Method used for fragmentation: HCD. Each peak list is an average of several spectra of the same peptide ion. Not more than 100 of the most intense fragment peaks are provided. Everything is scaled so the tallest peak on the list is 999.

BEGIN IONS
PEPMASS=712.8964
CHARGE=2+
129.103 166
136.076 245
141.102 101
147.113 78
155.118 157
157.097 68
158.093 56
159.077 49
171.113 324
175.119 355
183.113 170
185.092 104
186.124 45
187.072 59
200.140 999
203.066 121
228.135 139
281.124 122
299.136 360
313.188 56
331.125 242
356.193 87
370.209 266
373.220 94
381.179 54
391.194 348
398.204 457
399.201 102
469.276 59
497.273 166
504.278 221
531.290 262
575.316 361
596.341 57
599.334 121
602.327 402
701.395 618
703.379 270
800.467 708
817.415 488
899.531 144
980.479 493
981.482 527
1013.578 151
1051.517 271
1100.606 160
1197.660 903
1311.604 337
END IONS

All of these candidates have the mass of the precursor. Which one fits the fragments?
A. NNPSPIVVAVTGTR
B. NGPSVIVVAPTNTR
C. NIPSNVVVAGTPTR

It is C, NIPSNVVVAGTPTR. Matched b and y ions per candidate: 1 for A, 1 for B and 12 for C.

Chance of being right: 0.99
Matched peaks:
| m/z | ion |
|---|---|
| 157.097 | int PS-CO |
| 158.093 | y1-NH3 |
| 159.077 | int GT |
| 171.113 | int VA |
| 175.119 | y1 |
| 185.092 | int PS |
| 200.140 | a2 |
| 228.135 | b2 |
| 281.124 | int PSN-H2O |
| 299.136 | int PSN |
| 313.188 | int NVV |
| 356.193 | y3-NH3 |
| 373.220 | y3 |
| 398.204 | int PSNV |
| 399.201 | int PSNV isotope |
| 497.273 | int PSNVV |
| 531.290 | y5 |
| 596.341 | int PSNVVV |
| 599.334 | y12^2+ |
| 602.327 | y6 |
| 701.395 | y7 |
| 800.467 | y8 |
| 899.531 | y9 |
| 1013.578 | y10 |
| 1100.606 | y11 |
| 1197.660 | y12 |